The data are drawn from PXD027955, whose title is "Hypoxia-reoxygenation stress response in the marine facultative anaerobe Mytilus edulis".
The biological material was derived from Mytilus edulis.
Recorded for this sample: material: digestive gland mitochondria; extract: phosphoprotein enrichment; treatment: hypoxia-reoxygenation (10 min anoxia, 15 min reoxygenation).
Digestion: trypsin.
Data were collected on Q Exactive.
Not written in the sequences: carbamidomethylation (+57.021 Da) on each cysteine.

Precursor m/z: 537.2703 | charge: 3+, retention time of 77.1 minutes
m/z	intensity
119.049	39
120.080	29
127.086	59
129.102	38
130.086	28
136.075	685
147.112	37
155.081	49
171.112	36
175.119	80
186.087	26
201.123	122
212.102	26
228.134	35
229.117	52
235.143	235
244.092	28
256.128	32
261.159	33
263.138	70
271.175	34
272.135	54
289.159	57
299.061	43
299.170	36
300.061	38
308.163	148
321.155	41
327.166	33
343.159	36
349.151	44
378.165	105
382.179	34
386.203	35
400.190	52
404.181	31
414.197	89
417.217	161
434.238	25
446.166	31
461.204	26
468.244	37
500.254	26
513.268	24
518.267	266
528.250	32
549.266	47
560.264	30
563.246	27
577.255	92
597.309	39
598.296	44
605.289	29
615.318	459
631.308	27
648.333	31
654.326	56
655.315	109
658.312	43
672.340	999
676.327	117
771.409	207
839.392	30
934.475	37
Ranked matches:
  YVDLGGAYVGPTQNR (confidence 0.99)
Modifications: none; Theoretical neutral mass: 1608.7896 Da; Precursor mass error: -0.3 ppm; Order not fixed by the main ion series: Y1-V2, L4-G6
Matched peaks: 175.119 = y1+, 289.159 = y2+, 417.217 = y3+, 518.267 = y4+, 615.318 = y5+, 308.163 = y5++, 672.340 = y6+, 771.409 = y7+, 386.203 = y7++, 934.475 = y8+, 263.138 = b2+, 378.165 = b3+, 605.289 = b6+, 676.327 = b7+, 839.392 = b8+, 272.135 = y2-NH3+, 400.190 = y3-NH3+, 500.254 = y4-H2O+, 597.309 = y5-H2O+, 598.296 = y5-NH3+, 654.326 = y6-H2O+, 655.315 = y6-NH3+, 658.312 = b7-H2O+, 235.143 = a2+, 648.333 = a7+, 127.086 = int. GP-CO, 155.081 = int. GP, 171.112 = int. LG, 186.087 = int. GGA, 201.123 = int. DL-CO, 228.134 = int. LGG, 229.117 = int. DL, 256.128 = int. GPT, 299.170 = int. LGGA, 327.166 = int. PTQ, 343.159 = int. DLGG, 349.151 = int. GGAY, 136.075 = imm. Y